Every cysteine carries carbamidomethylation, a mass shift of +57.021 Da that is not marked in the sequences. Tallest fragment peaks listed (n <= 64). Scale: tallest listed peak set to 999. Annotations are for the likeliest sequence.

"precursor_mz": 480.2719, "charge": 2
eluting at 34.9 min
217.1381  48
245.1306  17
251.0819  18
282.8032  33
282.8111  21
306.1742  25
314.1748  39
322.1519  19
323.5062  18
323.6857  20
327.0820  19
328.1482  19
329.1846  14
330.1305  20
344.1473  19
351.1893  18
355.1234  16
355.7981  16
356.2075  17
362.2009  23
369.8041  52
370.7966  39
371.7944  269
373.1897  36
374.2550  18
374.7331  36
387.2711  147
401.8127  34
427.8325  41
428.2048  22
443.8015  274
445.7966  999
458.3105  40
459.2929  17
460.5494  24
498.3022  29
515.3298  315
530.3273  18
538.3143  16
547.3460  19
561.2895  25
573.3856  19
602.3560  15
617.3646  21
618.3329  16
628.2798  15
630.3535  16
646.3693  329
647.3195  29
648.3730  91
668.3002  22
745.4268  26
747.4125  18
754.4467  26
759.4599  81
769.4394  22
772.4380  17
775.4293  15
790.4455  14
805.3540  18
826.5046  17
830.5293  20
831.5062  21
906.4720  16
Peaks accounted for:
m/z 387.2711: y_3 +LVR
m/z 515.3298: y_4 +Q
m/z 646.3693: y_5 +M
m/z 323.6857: y_5²⁺
m/z 759.4599: y_6 +L
m/z 314.1748: b_3 +EAL
m/z 498.3022: y_4-NH3
m/z 373.1897: int LMQ
Best candidate: EALMQLVR
Probability: 0.95
Mods: none | Elemental formula: C41H74N12O12S | Calculated mass: 958.5270 Da | Source protein: Transcriptional regulator, GntR family (BruAb2_1014, F8WJU3) | Location: 65-72 | Organism: Brucella abortus

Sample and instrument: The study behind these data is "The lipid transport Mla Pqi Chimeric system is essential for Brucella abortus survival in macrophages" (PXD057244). Sample from Brucella abortus. The study characterises Mpc, a lipid transport complex with homology to the Mla and Pqi systems, in Brucella abortus, looking at its roles in envelope stress tolerance, macrophage survival and outer membrane vesicle lipid composition. This proteomics dataset is a Strep-tag pull-down of MpcA from a strain carrying chromosomal MpcA-StrepTag, used to identify its interaction partners. Recorded for this sample: material: cell lysate; extract: Strep-tag affinity pull-down of MpcA (MagStrep XT beads). The digesting enzyme was trypsin. Run on timsTOF Pro.